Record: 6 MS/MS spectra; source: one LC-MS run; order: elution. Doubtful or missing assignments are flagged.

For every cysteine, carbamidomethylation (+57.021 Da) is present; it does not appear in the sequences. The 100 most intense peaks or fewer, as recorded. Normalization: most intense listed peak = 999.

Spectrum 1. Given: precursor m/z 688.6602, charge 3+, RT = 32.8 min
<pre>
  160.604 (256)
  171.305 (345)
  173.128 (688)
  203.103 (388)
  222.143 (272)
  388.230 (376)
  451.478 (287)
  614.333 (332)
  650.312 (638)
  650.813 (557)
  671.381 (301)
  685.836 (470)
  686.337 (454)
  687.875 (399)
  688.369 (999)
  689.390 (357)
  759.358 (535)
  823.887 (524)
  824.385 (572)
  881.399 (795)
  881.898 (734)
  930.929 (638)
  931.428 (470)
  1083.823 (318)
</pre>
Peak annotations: y16++ (881.399), y16++ M+1 (881.898), y12++ (650.312), y17++ (930.929), y15++ M+1 (824.385), y12++ M+1 (650.813), y14++ (759.358), y15++ (823.887), y17++ M+1 (931.428), y13++ (685.836), y13++ M+1 (686.337), b2 (203.103), y4 (388.230)
Putative peptide: TTVDEFAPTRCPNADAAAR at M+1 (prob. 0.90)
Bonds covered: 7 of 18 | Organism: Aspergillus brasiliensis

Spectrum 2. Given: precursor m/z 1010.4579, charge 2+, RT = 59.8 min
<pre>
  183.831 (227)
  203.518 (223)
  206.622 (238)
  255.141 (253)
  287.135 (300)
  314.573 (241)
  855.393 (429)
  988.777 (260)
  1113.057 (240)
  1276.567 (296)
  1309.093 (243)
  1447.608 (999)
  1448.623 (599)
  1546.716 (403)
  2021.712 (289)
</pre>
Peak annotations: y12 (1447.608), y12 M+1 (1448.623), y7 (855.393), y13 (1546.716), b3 (287.135)
Putative peptide: TGQWVGDCFIYTNSTNR at M+1 (prob. 0.90)
Bonds covered: 4 of 16 | Organism: Aspergillus brasiliensis

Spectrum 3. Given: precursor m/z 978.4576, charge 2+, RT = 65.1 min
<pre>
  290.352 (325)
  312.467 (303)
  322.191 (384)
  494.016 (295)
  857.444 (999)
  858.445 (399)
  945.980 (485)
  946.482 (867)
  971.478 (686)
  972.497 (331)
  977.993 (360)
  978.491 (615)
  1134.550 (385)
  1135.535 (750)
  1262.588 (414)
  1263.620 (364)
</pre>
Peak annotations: y8 (857.444), y9 (971.478), y11 (1262.588), y8 M+1 (858.445), y10 (1134.550)
Putative peptide: TGFAWEQYNPETGIGQR at M+2 (prob. 0.85)
Bonds covered: 4 of 16 | Organism: Aspergillus brasiliensis

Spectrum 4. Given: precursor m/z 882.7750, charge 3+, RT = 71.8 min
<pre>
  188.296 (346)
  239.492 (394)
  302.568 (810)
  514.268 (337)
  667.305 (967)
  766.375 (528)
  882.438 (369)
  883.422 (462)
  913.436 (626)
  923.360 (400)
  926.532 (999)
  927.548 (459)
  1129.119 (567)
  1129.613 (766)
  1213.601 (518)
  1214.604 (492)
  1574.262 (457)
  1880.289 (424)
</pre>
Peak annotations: y6 (667.305), y8 (913.436), y7 (766.375), b12 (1213.601), b12 M+1 (1214.604)
Putative peptide: LGVSSAHIYGVEVNTGFFVGNYGEK at M+2 (prob. 0.60)

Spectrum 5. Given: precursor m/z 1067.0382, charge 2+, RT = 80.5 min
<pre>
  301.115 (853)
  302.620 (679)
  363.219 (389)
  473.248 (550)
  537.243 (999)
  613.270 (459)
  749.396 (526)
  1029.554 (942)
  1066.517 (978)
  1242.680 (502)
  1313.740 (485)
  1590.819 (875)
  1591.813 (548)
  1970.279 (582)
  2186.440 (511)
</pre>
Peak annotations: y5 (537.243), y15 (1590.819), b3 (301.115), y5-CH4SO (473.248), y15 M+1 (1591.813), y7 (749.396), y12-H2O (1313.740)
Putative peptide: DANLQSGDIQDIILVGGM(+15.99)TR at M+1 (prob. 0.60)

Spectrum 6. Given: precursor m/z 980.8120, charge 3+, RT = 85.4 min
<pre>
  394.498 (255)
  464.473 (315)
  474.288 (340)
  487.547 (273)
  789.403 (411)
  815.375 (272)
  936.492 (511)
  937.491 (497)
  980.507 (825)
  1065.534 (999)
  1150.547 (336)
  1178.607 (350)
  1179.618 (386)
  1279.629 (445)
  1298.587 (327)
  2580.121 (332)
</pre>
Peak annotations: y8 (1065.534), y7 (936.492), y7 M+1 (937.491), y13-H2O++ (789.403), y9 M+1 (1179.618), y9 (1178.607), y3 (474.288)
Putative peptide: IWTSDASNPGQWTSQTLEFDTVLWR at M+2 (prob. 0.55)

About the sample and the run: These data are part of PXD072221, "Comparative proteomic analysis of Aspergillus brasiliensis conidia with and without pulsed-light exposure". Organism(s): Aspergillus brasiliensis CBS 101740. The sample: strain: CBS 101740; material: conidia; treatment: untreated control; dose: 0 J/cm2. The protease here was trypsin. Instrument: Q Exactive HF.